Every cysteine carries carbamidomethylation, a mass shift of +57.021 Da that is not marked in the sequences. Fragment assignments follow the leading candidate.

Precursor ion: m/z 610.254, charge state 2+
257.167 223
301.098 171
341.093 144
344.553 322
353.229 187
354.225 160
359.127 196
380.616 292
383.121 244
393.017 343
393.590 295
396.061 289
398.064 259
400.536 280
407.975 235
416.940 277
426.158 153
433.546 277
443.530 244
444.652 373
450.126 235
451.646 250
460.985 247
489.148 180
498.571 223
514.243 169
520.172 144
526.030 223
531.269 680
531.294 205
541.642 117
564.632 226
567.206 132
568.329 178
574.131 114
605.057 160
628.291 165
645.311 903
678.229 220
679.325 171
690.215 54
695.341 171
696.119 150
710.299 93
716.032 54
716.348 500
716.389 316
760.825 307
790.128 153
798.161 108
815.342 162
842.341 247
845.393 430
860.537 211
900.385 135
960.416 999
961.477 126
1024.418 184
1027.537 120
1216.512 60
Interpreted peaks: 353.23 -> y3-18, 514.24 -> y4-17, 531.27 -> y4, 628.29 -> y5-17, 645.31 -> y5, 716.35 -> y6, 845.39 -> y7, 960.42 -> y8
Assignment: DGSDEANCPVR, high, 99%
Formula: C46H74N16O21S
Calculated monoisotopic mass: 1218.4935 Da
Share of listed intensity explained: 28%
Cleavages seen: 5 of 10
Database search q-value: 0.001

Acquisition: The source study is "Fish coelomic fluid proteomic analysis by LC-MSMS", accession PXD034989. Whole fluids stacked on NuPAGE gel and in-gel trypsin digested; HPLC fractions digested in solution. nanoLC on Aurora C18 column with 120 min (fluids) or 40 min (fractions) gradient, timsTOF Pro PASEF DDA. Proteins were subjected to digestion with trypsin. Data acquired on timsTOF Pro.